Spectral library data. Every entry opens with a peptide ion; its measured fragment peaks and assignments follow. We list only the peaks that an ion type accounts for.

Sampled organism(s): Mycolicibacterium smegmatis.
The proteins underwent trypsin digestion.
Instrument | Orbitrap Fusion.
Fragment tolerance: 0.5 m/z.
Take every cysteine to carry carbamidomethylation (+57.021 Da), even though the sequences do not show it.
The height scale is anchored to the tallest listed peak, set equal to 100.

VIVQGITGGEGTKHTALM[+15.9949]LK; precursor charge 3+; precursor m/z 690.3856
m/z: 129.07 int: 13 assignment: y1-H2O
m/z: 147.17 int: 5 assignment: y1
m/z: 185.21 int: 100 assignment: a2
m/z: 213.16 int: 76 assignment: b2
m/z: 260.17 int: 9 assignment: y2
m/z: 312.27 int: 10 assignment: b3
m/z: 407.19 int: 10 assignment: y3
m/z: 558.48 int: 5 assignment: y10++
m/z: 591.40 int: 6 assignment: y5
m/z: 680.04 int: 21 assignment: y13++
m/z: 730.41 int: 20 assignment: y14++
m/z: 787.07 int: 9 assignment: y15++
m/z: 815.70 int: 62 assignment: y16++
m/z: 829.56 int: 10 assignment: y7
m/z: 879.67 int: 15 assignment: y17++
m/z: 929.29 int: 25 assignment: y18++
m/z: 940.55 int: 8 assignment: y8-NH3
m/z: 1115.69 int: 7 assignment: y10
How sure: 0.99

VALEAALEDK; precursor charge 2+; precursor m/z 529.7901
m/z: 129.15 int: 33 assignment: y1-H2O
m/z: 143.12 int: 100 assignment: a2
m/z: 147.09 int: 20 assignment: y1
m/z: 171.13 int: 96 assignment: b2
m/z: 262.15 int: 34 assignment: y2
m/z: 284.27 int: 25 assignment: b3
m/z: 288.23 int: 15 assignment: y5++
m/z: 373.23 int: 31 assignment: y3-H2O
m/z: 385.31 int: 30 assignment: a4
m/z: 391.26 int: 34 assignment: y3
m/z: 456.28 int: 15 assignment: a5
m/z: 486.28 int: 10 assignment: y4-H2O
m/z: 504.31 int: 38 assignment: y4
m/z: 555.37 int: 10 assignment: b6
m/z: 575.29 int: 27 assignment: y5
m/z: 646.39 int: 70 assignment: y6
m/z: 647.41 int: 17 assignment: y6 M+1
m/z: 757.40 int: 17 assignment: y7-H2O
m/z: 775.47 int: 71 assignment: y7
m/z: 776.32 int: 18 assignment: y7 M+1
m/z: 888.53 int: 75 assignment: y8
m/z: 889.44 int: 20 assignment: y8 M+1
m/z: 959.63 int: 39 assignment: y9
m/z: 960.56 int: 18 assignment: y9 M+1
How sure: 0.99

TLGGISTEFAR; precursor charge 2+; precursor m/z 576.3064
m/z: 157.09 int: 3 assignment: y1-H2O
m/z: 175.12 int: 12 assignment: y1
m/z: 187.17 int: 100 assignment: a2
m/z: 215.19 int: 14 assignment: b2
m/z: 228.09 int: 4 assignment: y2-H2O
m/z: 246.27 int: 3 assignment: y2
m/z: 311.16 int: 4 assignment: b4-H2O
m/z: 393.24 int: 5 assignment: y3
m/z: 522.27 int: 4 assignment: y4
m/z: 623.39 int: 7 assignment: y5
m/z: 624.24 int: 3 assignment: y5 M+1
m/z: 710.38 int: 30 assignment: y6
m/z: 711.43 int: 7 assignment: y6 M+1
m/z: 823.43 int: 6 assignment: y7
m/z: 880.48 int: 9 assignment: y8
m/z: 919.52 int: 3 assignment: y9-H2O
m/z: 937.50 int: 75 assignment: y9
m/z: 938.47 int: 20 assignment: y9 M+1
How sure: 0.99

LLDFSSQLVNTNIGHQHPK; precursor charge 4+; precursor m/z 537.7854
m/z: 129.11 int: 49 assignment: y1-H2O
m/z: 147.11 int: 24 assignment: y1
m/z: 199.18 int: 100 assignment: a2
m/z: 226.23 int: 31 assignment: y2-H2O
m/z: 227.19 int: 50 assignment: b2
m/z: 244.18 int: 96 assignment: y2
m/z: 342.15 int: 44 assignment: b3
m/z: 381.28 int: 28 assignment: y3
m/z: 516.41 int: 29 assignment: y9++
m/z: 564.39 int: 22 assignment: y10-H2O++
m/z: 573.43 int: 92 assignment: y10++
m/z: 623.10 int: 67 assignment: y11++
m/z: 646.22 int: 21 assignment: y5
m/z: 663.40 int: 23 assignment: b6
m/z: 679.55 int: 26 assignment: y12++
m/z: 703.35 int: 89 assignment: y6
m/z: 791.43 int: 20 assignment: b7
m/z: 799.45 int: 24 assignment: y7-NH3
m/z: 816.47 int: 24 assignment: y7
m/z: 930.55 int: 24 assignment: y8
m/z: 1031.55 int: 22 assignment: y9
How sure: 0.99